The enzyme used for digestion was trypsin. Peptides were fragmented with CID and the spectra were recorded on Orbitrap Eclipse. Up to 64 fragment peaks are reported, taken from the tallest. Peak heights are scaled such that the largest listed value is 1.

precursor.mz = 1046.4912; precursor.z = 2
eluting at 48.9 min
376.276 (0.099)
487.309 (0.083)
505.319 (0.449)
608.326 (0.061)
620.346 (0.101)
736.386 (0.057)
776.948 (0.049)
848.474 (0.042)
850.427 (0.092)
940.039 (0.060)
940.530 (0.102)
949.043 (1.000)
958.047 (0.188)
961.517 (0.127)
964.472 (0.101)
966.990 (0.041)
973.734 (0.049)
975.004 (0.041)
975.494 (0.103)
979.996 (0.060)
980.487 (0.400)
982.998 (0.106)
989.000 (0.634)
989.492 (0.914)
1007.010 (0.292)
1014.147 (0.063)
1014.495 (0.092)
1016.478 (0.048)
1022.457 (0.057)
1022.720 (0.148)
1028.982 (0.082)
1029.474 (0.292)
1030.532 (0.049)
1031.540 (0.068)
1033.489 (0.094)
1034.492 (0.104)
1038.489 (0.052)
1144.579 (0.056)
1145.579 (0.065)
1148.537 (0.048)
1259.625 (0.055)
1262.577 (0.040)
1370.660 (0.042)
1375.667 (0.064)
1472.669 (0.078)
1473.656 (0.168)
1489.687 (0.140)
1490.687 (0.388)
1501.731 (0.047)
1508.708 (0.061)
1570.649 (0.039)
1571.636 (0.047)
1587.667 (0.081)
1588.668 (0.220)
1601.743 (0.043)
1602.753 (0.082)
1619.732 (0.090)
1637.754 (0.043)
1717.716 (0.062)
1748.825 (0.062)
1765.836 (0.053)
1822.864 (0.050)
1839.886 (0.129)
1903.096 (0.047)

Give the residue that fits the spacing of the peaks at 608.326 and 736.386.
Gap of 128.060 observed, consistent with residue mass 128.059 for glutamine (Q).

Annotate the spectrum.
  505.319 y2
  1489.687 b11-H3PO4
  961.517 y6
  1034.492 b7-H3PO4 isotope
  620.346 y3
  964.472 b6
  376.276 y1
  1033.489 b7-H3PO4
  850.427 b5
  487.309 y2-H2O
  1587.667 b11
  1145.579 y8-H3PO4 isotope
  608.326 b3
  736.386 b4
  1144.579 y8-H3PO4
  1030.532 y7-H3PO4
  1570.649 b11-NH3

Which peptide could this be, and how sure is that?
* (tmt)-YTNQNNS(ph)NNIDEK(tmt) (99%)

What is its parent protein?
Uncharacterized protein (PF3D7_1140600, Q8IHV9), residues 377 to 389.